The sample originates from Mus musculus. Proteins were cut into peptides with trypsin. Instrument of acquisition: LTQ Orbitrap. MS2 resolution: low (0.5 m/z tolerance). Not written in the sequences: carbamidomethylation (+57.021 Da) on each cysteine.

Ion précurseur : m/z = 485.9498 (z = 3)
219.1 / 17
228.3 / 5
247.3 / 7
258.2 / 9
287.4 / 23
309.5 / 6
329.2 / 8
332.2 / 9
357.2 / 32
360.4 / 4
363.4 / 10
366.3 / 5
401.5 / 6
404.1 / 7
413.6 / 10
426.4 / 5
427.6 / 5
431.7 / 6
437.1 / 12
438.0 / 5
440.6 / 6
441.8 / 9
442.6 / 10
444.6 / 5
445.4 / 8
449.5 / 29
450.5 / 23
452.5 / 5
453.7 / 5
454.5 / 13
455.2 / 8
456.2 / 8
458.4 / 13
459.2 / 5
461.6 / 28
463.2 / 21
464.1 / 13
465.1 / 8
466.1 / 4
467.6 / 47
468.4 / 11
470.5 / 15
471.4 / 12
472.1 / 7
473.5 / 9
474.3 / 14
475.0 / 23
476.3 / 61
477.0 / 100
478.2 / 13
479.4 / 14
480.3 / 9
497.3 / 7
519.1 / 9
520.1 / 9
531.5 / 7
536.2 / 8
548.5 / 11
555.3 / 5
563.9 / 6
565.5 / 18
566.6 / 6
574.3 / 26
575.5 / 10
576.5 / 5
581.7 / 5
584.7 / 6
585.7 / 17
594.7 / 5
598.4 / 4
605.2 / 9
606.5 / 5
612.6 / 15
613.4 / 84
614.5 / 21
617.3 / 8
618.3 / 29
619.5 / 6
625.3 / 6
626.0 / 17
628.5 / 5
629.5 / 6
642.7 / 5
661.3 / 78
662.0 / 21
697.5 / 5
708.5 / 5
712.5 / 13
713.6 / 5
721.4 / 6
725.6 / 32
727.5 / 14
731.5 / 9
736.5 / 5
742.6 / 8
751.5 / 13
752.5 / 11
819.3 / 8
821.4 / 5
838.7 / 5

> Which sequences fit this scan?
K[Label:13C(6)]AVLFCLSEDK[Label:13C(6)]K[Label:13C(6)]
Estimated probability: 99%
Other possibilities: -

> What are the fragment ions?
- y2+, 287.4
- b6++, 363.4
- y4+, 531.5
- b5+, 565.5
- b5+ 13C, 566.6
- b10++, 585.7
- y5+, 618.3
- y10++, 626.0
- y11++, 661.3
- b6+, 725.6
- y6+, 731.5
- b7+, 838.7

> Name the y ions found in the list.
y2, y4, y5, y6, y10 and y11.

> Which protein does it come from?
Cofilin-1 (Cfl1, P18760), residues 34 to 45.

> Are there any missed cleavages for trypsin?
Zero missed sites.